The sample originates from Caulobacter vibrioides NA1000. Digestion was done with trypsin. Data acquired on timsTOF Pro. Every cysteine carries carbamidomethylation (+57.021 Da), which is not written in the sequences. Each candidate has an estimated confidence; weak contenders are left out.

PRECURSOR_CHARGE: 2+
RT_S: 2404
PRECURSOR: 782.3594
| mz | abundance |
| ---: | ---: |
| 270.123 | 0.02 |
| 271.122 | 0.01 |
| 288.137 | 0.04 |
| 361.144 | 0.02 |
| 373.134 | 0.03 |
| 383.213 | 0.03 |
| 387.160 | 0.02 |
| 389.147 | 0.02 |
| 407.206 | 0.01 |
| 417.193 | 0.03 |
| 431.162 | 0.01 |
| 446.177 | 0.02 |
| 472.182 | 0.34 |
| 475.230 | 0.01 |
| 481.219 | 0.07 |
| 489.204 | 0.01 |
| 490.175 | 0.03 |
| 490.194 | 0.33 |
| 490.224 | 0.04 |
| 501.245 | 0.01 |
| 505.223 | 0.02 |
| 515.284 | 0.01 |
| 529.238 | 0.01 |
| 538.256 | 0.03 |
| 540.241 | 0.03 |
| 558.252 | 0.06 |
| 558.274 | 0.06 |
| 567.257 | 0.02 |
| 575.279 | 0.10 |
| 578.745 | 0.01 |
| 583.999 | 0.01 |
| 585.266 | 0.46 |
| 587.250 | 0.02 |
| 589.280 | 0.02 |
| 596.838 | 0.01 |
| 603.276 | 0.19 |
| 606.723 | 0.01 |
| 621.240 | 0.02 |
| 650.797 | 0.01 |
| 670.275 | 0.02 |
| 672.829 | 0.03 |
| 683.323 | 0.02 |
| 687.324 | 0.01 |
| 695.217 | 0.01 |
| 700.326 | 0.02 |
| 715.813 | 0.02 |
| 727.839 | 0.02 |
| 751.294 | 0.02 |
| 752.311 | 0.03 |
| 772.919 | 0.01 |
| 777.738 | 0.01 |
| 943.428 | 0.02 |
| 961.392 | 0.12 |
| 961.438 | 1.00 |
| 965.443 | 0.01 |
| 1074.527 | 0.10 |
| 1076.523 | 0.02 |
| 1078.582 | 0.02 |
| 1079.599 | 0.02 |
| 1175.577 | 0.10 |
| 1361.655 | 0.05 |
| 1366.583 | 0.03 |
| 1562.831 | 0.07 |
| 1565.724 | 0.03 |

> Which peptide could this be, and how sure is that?
SDWTIPLCTGEER
Confidence: very high
Other contenders: none

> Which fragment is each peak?
490.22: y4 | 751.29: y6 | 961.44: y8 | 481.22: y8(2+) | 1074.53: y9 | 1175.58: y10 | 1361.66: y11 | 389.15: b3 | 490.19: b4 | 603.28: b5 | 700.33: b6 | 943.43: y8-H2O | 672.83: y11-NH3(2+) | 472.18: b4-H2O | 585.27: b5-H2O | 361.14: a3 | 575.28: a5

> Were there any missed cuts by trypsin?
Missed cleavages: none.

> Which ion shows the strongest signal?
m/z 961.438 is due to y8, that is, the last 8 residues (PLCTGEER), charge 1+.

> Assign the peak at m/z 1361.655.
Assignment for m/z 1361.655: y11, i.e. the last 11 residues (WTIPLCTGEER), charge 1+.

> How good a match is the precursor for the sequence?
Expected m/z 782.3590; deviation +0.5 ppm.